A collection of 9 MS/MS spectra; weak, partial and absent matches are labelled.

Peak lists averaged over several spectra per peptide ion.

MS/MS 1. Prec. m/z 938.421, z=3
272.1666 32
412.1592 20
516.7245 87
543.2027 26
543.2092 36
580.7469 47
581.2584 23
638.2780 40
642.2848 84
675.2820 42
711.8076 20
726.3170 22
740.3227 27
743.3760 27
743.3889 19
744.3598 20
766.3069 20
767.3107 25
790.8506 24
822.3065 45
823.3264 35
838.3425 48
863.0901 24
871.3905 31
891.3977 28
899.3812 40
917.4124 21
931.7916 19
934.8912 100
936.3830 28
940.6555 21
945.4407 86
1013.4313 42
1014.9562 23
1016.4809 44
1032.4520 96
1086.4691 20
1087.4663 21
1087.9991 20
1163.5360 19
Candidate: MAPNEVFGVAFN[Deamidated]GGFNQPIM[Oxidation]C[Carbamidomethyl]GGEPR (prob. 40%) or MAPNEVFGVAFNGGFN[Deamidated]QPIM[Oxidation]C[Carbamidomethyl]GGEPR (prob. 30%) or MAPNEVFGVAFNGGFNQ[Deamidated]PIM[Oxidation]C[Carbamidomethyl]GGEPR (prob. 20%)
The peaks do not settle the modification site.
Peak annotations under the best match:
- y2, 272.1666
- y9++, 516.7245
- b5, 543.2092
- y10++, 580.7469
- y10++ isotope, 581.2584
- b6, 642.2848
- y6, 675.2820
- y7, 822.3065
- y8-CH4SO, 871.3905
- y16++, 899.3812
- y8-H2O, 917.4124
- y17++, 934.8912
- b9, 945.4407
- b10, 1016.4809
- y9, 1032.4520
- y20++, 1086.4691
- b11, 1163.5360

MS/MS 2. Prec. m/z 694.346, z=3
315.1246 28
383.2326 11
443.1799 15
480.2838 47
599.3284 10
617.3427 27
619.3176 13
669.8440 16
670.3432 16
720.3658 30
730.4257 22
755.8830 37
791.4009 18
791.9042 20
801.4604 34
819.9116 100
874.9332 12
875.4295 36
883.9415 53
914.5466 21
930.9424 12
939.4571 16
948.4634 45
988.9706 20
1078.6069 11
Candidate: NAEQGAATTC[Carbamidomethyl]YLALHPHVK (prob. 99%)
Formula: C90H141N27O28S
Peak annotations:
- b3, 315.1246
- y3, 383.2326
- b4, 443.1799
- y4, 480.2838
- y5, 617.3427
- y10++, 619.3176
- y11++, 669.8440
- y11++ isotope, 670.3432
- y12++, 720.3658
- y6, 730.4257
- y13++, 755.8830
- y14++, 791.4009
- y14++ isotope, 791.9042
- y7, 801.4604
- y15++, 819.9116
- y16-H2O++, 874.9332
- y16-NH3++, 875.4295
- y16++, 883.9415
- y8, 914.5466
- y17-H2O++, 939.4571
- y17++, 948.4634

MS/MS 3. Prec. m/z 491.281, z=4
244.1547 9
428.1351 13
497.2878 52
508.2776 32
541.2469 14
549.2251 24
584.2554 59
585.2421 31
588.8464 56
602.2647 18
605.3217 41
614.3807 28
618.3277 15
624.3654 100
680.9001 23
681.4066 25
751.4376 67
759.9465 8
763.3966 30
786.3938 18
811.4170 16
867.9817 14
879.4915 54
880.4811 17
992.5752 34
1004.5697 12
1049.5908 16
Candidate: LNN[Deamidated]TGTLAALLQHELKPK (prob. 55%) or LN[Deamidated]NTGTLAALLQHELKPK (prob. 45%)
The peaks do not settle the modification site.
Peak annotations under the best match:
- int HELK, 508.2776
- b6-H2O, 584.2554
- b6-NH3, 585.2421
- y10++, 588.8464
- b6, 602.2647
- y5, 614.3807
- y11++, 624.3654
- y12++, 680.9001
- y12++ isotope, 681.4066
- y6, 751.4376
- y14++, 759.9465
- b8, 786.3938
- y16++, 867.9817
- y7, 879.4915
- y7 isotope, 880.4811
- y8, 992.5752

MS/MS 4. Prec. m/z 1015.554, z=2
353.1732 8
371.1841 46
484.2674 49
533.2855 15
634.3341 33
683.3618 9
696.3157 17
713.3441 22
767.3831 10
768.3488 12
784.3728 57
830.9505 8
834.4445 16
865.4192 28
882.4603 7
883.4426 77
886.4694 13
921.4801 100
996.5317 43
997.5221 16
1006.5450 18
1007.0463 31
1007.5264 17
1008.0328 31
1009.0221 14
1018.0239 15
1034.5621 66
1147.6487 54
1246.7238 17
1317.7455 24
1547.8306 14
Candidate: LQELNN[Deamidated]AVIISTVTGDLTK (prob. 60%) or LQELN[Deamidated]NAVIISTVTGDLTK (prob. 35%)
The peaks do not settle the modification site.
Peak annotations under the best match:
- b3-H2O, 353.1732
- b3, 371.1841
- b4, 484.2674
- y5, 533.2855
- y6, 634.3341
- b6-NH3, 696.3157
- b6, 713.3441
- b7, 784.3728
- y8, 834.4445
- b8-H2O, 865.4192
- b8, 883.4426
- y17-NH3++, 886.4694
- y9, 921.4801
- b9, 996.5317
- b9 isotope, 997.5221
- precursor-H2O++, 1006.5450
- precursor-NH3++, 1007.0463
- y10, 1034.5621
- y11, 1147.6487
- y12, 1246.7238
- y13, 1317.7455

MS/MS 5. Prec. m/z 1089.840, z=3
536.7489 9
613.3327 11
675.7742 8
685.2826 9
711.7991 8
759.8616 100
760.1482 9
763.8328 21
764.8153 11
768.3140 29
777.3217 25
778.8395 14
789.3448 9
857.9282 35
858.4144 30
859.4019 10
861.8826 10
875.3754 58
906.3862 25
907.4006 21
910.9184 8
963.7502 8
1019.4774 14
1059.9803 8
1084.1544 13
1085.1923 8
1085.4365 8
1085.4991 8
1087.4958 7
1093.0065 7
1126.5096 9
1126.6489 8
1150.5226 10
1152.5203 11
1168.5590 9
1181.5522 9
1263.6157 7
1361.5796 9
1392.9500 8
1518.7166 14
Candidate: LMDYGFHAPTM[Oxidation]SWPVPGTLMIEPTESESK (prob. 35%) or LM[Oxidation]DYGFHAPTMSWPVPGTLMIEPTESESK (prob. 25%) or none of these (prob. 40%)
The peaks do not settle the modification site.
Peak annotations under the best match:
- int PGTLMI, 613.3327
- y14++, 759.8616
- b13-H2O++, 768.3140
- b13++, 777.3217
- y16++, 857.9282
- b15++, 875.3754
- y8, 906.3862
- y8 isotope, 907.4006
- y9, 1019.4774
- precursor-NH3+++, 1084.1544
- y10, 1150.5226
- b21++, 1181.5522
- y11, 1263.6157
- y14, 1518.7166

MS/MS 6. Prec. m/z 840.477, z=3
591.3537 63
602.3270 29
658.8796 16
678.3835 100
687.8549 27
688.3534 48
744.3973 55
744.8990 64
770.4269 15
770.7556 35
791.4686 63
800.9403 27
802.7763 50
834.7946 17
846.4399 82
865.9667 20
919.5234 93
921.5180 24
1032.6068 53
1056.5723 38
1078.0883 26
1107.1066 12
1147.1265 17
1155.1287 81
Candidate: LPPGPPTWPIFGNLLQLSPLPHK (prob. 90%)
Formula: C123H187N29O28
Peak annotations:
- y5, 591.3537
- y12++, 658.8796
- y6, 678.3835
- y21+++, 770.4269
- y21+++ isotope, 770.7556
- y7, 791.4686
- y22+++, 802.7763
- precursor-NH3+++, 834.7946
- b8, 846.4399
- y8, 919.5234
- y16-H2O++, 921.5180
- y9, 1032.6068
- b10, 1056.5723
- y19++, 1078.0883
- y21++, 1155.1287

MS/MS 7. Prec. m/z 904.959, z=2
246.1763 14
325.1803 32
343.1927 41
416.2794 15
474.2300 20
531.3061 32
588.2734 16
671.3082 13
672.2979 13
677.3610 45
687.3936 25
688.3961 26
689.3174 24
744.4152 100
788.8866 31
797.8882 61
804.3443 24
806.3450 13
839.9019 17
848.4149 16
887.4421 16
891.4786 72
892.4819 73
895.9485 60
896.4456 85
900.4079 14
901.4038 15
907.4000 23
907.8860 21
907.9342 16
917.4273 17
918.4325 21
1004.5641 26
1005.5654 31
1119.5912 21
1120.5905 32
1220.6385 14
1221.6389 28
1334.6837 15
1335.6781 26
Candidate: LTQMN[Deamidated]TDLFGGVDAVVK (prob. 99%)
Formula: C79H129N19O27S
Peak annotations:
- y2, 246.1763
- b3-H2O, 325.1803
- b3, 343.1927
- y4, 416.2794
- b4, 474.2300
- y5, 531.3061
- b6-H2O, 672.2979
- y7, 687.3936
- y8, 744.4152
- y15-H2O++, 788.8866
- y15++, 797.8882
- y16-NH3++, 839.9019
- y16++, 848.4149
- y9, 891.4786
- y9 isotope, 892.4819
- precursor-H2O++, 895.9485
- precursor-NH3++, 896.4456
- b8-H2O, 900.4079
- b8-NH3, 901.4038
- y10, 1004.5641
- y10 isotope, 1005.5654
- y11, 1119.5912
- y12, 1220.6385
- y13, 1335.6781

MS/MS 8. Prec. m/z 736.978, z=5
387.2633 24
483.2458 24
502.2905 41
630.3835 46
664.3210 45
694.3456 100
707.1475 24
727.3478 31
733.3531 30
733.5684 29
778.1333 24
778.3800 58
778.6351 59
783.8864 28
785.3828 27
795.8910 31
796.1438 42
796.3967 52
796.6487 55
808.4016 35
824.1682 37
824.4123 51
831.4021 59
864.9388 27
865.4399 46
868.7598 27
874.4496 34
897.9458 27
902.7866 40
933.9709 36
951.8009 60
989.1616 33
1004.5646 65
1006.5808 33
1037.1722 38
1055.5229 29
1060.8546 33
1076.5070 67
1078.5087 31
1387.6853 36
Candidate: NTATLAGSLFTLHC[Carbamidomethyl]SQIHIDLPTLSDEDKDVIR (prob. 90%)
Formula: C159H258N44O54S
Peak annotations:
- y3, 387.2633
- b5-H2O, 483.2458
- y4, 502.2905
- y5, 630.3835
- y12++, 694.3456
- precursor-NH3^5, 733.5684
- y20+++, 785.3828
- y14++, 808.4016
- b23+++, 831.4021
- y15++, 864.9388
- y15++ isotope, 865.4399
- y22+++, 868.7598
- y7, 874.4496
- y25+++, 989.1616
- y27+++, 1037.1722
- y28+++, 1060.8546
- y9, 1076.5070
- y12, 1387.6853

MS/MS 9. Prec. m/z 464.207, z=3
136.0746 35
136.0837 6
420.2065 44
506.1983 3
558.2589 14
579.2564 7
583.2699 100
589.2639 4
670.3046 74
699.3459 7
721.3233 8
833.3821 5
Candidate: NSLENYSYNMR (prob. 90%)
Formula: C58H87N17O21S
Peak annotations:
- immonium Y, 136.0746
- y3, 420.2065
- b5, 558.2589
- y4, 583.2699
- y5, 670.3046
- b6, 721.3233

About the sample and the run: Biological source: Zea mays. Fragmentation method: CID.